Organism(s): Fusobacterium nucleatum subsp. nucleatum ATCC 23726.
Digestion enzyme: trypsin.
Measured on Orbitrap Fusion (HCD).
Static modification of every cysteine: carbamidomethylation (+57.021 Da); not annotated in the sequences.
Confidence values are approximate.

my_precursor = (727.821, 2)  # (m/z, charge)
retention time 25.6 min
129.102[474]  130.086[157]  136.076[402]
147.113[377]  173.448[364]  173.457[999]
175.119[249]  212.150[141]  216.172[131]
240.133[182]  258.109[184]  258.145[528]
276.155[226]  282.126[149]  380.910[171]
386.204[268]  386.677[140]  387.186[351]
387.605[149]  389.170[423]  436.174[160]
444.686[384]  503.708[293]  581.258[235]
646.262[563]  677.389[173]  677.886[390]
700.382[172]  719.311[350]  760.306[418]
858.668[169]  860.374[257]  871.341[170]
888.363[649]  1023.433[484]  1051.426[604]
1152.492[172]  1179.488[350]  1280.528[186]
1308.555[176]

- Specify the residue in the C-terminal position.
  K (lysine).

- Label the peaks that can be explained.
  [(147.113, "y1 +K"), (276.155, "y2 +E"), (646.262, "b5"), (760.306, "b6 +N"), (888.363, "b7 +Q"), (444.686, "b7^2"), (1051.426, "b8 +Y"), (1179.488, "b9 +Q"), (129.102, "y1-H2O"), (130.086, "y1-NH3"), (258.145, "y2-H2O"), (386.204, "y3-H2O"), (387.186, "y3-NH3"), (871.341, "b7-NH3"), (436.174, "b7-NH3^2"), (860.374, "a7"), (1023.433, "a8"), (719.311, "precursor-NH3^2"), (258.109, "internal QE"), (136.076, "immonium Y")]

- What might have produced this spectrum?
  MNREDNQYQEK (99%)

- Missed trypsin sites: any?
  Total missed: 1 (after R3).